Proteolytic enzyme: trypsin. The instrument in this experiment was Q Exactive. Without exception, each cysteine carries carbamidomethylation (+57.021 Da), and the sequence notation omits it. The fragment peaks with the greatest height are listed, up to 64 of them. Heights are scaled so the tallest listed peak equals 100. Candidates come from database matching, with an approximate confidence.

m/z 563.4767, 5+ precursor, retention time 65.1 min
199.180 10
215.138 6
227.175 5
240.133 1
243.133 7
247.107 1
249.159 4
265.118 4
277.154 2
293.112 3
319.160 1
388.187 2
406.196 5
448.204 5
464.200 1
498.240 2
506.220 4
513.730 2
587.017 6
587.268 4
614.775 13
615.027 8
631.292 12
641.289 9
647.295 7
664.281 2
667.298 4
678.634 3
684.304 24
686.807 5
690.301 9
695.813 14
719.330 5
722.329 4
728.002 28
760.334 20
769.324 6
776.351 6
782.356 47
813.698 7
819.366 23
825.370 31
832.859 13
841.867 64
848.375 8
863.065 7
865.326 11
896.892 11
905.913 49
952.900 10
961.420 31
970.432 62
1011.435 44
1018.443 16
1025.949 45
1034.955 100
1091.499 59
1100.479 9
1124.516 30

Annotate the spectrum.
1034.955 is y16^2, 841.867 is y13^2, 970.432 is y15^2, 1091.499 is y17^2, 905.913 is y14^2, 782.356 is y18^3, 1025.949 is y16-H2O^2, 1011.435 is y8, 961.420 is y15-H2O^2, 825.370 is y19^3, 1124.516 is y9, 728.002 is y17^3, 760.334 is y12^2, 695.813 is y11^2, 832.859 is y13-H2O^2, 631.292 is y10^2, 199.180 is a2, 690.301 is y16^3, 848.375 is y7, 863.065 is y20^3, 647.295 is y15^3, 243.133 is internal-LE, 215.138 is internal-LE-CO, 719.330 is y6, 448.204 is y4, 406.196 is internal-LEY, 686.807 is y11-H2O^2, 227.175 is b2, 249.159 is internal-YL-CO, 506.220 is y8^2, 265.118 is internal-EY-CO, 293.112 is internal-EY, 277.154 is internal-YL, 388.187 is internal-LEY-H2O, 319.160 is y3

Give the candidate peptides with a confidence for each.
* LLLEYLEEKYEEHLYERDEGDK	0.99